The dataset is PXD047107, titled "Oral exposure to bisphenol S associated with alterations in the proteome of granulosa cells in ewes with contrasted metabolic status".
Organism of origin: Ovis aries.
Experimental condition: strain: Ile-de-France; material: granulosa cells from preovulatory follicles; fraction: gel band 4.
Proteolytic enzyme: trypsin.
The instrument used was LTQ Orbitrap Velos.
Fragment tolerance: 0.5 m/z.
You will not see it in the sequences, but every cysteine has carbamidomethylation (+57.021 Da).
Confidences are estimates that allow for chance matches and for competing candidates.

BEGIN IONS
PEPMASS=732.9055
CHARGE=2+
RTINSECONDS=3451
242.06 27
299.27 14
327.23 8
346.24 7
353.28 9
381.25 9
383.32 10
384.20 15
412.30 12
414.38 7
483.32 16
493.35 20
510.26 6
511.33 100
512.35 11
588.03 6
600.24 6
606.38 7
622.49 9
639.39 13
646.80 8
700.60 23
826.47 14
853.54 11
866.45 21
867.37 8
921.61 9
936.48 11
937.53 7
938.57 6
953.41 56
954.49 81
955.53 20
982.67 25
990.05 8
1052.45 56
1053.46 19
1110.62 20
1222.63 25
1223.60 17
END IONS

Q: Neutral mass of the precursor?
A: By the relation M = (m/z − 1.00728) × 2, M is 1463.796 Da.

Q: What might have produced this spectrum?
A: AGIIQEDVQPPGLK
Estimated confidence: firm
Alternatives: none found

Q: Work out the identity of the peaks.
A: 414.38 = y4, 511.33 = y5, 639.39 = y6, 853.54 = y8, 982.67 = y9, 1110.62 = y10, 483.32 = b5, 826.47 = b8, 954.49 = b9, 299.27 = y3-H2O, 493.35 = y5-H2O, 936.48 = b9-H2O, 327.23 = a4, 512.35 = y5+i, 955.53 = b9+i

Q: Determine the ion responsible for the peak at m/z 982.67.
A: The ion observed at m/z 982.67 is y9. It represents the last 9 residues (EDVQPPGLK), charge 1+.

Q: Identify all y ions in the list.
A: y4, y5, y6, y8, y9 and y10.

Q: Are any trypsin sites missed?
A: No missed sites.